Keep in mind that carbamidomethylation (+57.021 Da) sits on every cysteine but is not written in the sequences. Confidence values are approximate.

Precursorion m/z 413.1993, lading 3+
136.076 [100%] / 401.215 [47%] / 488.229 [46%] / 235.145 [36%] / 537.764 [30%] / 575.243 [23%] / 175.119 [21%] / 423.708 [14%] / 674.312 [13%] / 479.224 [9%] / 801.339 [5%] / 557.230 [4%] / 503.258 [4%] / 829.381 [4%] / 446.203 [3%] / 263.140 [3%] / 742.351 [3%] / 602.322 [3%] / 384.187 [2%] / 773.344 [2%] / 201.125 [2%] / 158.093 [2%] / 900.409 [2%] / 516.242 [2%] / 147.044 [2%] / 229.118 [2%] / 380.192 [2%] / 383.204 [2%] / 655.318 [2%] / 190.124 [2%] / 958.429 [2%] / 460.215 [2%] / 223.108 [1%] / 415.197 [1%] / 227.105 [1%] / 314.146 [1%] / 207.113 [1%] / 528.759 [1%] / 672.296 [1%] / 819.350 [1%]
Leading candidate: YVESSRDPER (99%)
PTMs: none; Elemental formula: C51H80N16O20; Precursor mass error: +2.1 ppm; Share of listed intensity explained: 84%; Source protein: alpha-glucosidase (BmMal1, H9J0L9); Precursor neutral mass: 1236.576 Da
Peak assignments: 136.076 [Y immonium]; 158.093 [y1-NH3]; 175.119 [y1]; 201.125 [VE-CO internal]; 227.105 [PE internal]; 229.118 [VE internal]; 235.145 [a2]; 263.140 [b2]; 380.192 [y6++]; 383.204 [y3-H2O]; 384.187 [y3-NH3]; 401.215 [y3]; 415.197 [y7-NH3++]; 423.708 [y7++]; 446.203 [SSRD internal]; 460.215 [ESSR internal]; 479.224 [y8-H2O++]; 488.229 [y8++]; 516.242 [y4]; 528.759 [y9-H2O++]; 537.764 [y9++]; 655.318 [y5-NH3]; 742.351 [y6-NH3]; 829.381 [y7-NH3]; 958.429 [y8-NH3]

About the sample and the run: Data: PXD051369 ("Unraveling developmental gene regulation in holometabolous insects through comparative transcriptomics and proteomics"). In terms of species, the sample is from Bombyx mori. Sample details: material: whole animal; time: pupa, day 3 post-pupation; stage: pupa. Enzyme: trypsin. Instrument: Orbitrap Exploris 480, HCD.